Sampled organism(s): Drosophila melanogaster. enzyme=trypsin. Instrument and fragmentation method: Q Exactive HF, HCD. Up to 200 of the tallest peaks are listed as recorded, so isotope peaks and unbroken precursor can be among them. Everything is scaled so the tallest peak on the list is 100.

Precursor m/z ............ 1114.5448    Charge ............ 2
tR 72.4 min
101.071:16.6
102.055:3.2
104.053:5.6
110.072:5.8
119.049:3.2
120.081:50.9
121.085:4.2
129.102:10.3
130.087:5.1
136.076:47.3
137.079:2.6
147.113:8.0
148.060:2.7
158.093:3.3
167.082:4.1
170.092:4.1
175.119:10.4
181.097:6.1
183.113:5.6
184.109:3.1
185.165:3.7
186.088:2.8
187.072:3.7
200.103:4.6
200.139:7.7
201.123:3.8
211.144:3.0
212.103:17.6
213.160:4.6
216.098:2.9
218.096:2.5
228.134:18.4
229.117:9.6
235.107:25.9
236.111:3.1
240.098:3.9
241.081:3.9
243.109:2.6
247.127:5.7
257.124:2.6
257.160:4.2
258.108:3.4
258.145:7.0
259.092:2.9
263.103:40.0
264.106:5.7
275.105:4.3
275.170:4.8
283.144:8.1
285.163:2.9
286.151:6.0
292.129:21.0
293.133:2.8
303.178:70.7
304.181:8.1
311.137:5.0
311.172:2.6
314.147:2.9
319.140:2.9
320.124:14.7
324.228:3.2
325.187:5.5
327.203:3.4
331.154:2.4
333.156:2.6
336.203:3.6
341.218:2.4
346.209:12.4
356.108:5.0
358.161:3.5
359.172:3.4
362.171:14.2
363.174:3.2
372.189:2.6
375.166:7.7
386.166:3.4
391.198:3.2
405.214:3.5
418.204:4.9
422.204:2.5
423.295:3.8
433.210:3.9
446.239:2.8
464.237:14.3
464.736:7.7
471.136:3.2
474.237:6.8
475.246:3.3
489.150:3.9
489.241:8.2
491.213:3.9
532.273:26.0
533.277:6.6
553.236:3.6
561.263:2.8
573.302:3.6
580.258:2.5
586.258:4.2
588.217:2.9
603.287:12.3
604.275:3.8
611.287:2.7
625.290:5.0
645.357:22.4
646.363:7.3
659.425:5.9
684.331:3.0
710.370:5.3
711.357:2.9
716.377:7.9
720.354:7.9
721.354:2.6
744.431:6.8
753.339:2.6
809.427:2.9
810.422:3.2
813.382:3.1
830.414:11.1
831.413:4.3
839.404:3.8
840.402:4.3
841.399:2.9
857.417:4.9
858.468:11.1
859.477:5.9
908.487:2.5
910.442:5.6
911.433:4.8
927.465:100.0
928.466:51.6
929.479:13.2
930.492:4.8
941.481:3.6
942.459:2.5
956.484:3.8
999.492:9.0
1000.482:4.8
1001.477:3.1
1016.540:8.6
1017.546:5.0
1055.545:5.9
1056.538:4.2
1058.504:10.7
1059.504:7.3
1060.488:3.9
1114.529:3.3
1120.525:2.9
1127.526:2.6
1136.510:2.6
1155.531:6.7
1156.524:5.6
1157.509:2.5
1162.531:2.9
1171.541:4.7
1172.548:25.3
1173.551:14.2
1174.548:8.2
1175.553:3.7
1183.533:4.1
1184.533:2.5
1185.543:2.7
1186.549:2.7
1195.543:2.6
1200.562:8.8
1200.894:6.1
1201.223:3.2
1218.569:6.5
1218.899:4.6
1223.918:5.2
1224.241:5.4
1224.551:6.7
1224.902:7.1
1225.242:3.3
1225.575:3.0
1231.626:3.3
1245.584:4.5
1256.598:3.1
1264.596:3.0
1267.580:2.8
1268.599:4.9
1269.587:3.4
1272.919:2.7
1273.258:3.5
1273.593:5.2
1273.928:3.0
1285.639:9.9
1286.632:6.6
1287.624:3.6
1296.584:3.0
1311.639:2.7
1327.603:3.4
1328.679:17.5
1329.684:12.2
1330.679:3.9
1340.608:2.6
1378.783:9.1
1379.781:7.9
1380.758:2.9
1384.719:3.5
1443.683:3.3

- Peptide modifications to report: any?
  No.

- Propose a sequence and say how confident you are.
  DFVEEDDPLLVVHPNYVVE (0.99)

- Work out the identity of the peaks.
  m/z 102.055: imm(E)
m/z 110.072: imm(H)
m/z 120.081: imm(F)
m/z 121.085: imm(F) M+1
m/z 136.076: imm(Y)
m/z 137.079: imm(Y) M+1
m/z 148.060: y1
m/z 229.117: y2-H2O
m/z 235.107: a2
m/z 236.111: a2 M+1
m/z 247.127: y2
m/z 263.103: b2
m/z 264.106: b2 M+1
m/z 324.228: int. PLL
m/z 336.203: int. VVH
m/z 358.161: int. VEE
m/z 362.171: b3
m/z 363.174: b3 M+1
m/z 375.166: int. PNY
m/z 423.295: int. PLLV
m/z 474.237: int. PNYV
m/z 491.213: b4
m/z 573.302: int. PNYVV
m/z 659.425: int. PLLVVH
m/z 720.354: y6
m/z 721.354: y6 M+1
m/z 839.404: y7-H2O
m/z 857.417: y7
m/z 956.484: y8
m/z 1055.545: y9
m/z 1155.531: b10-H2O
m/z 1378.783: y12
m/z 1379.781: y12 M+1

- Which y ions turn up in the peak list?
  y1, y2, y6, y7, y8, y9 and y12.

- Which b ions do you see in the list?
  b2, b3 and b4.

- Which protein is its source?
  DNA replication licensing factor Mcm6 (Mcm6, Q9V461), residues 799 to 817.